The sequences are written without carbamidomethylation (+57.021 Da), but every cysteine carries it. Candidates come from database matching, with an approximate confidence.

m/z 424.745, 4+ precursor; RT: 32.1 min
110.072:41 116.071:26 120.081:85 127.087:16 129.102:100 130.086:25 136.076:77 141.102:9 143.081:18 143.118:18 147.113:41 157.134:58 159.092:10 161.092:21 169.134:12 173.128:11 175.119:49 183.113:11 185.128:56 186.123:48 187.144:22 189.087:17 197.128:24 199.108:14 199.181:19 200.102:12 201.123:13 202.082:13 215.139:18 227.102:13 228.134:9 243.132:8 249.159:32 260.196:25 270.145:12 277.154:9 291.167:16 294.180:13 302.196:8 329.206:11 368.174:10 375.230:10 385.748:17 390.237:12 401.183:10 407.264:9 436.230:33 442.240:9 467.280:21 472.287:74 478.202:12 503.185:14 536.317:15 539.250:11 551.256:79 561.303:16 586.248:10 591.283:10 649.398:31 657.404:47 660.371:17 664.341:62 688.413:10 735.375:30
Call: NVEHGIIYIGKPSLR
Confidence in the match: 0.90
Modifications: none
Chemical formula: C77H126N22O21
Calculated monoisotopic mass: 1694.9468 Da
Backbone bonds with an ion: 5 of 14
Protein: Calcium uptake protein 2, mitochondrial (MICU2, Q8IYU8)
Protein positions: 72-86
Protein's organism: Homo sapiens
Annotated peaks:
110.07  imm H
136.08  imm Y
175.12  y(1)
186.12  a(2)
228.13  y(4)-NH3²⁺
329.21  y(6)²⁺
385.75  y(7)²⁺
390.24  int. IIY
467.28  y(8)²⁺
472.29  y(4)
657.40  y(6)

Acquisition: Sample species: Homo sapiens. Sample conditions: strain: HEK293T; material: cells; genotype: overexpression of Flag-CaMKK2; treatment: pull-down with bait Flag-CaMKK2; extract: anti-Flag immunoprecipitate. Protein digestion was performed with trypsin. Data were collected with HCD fragmentation on Q Exactive.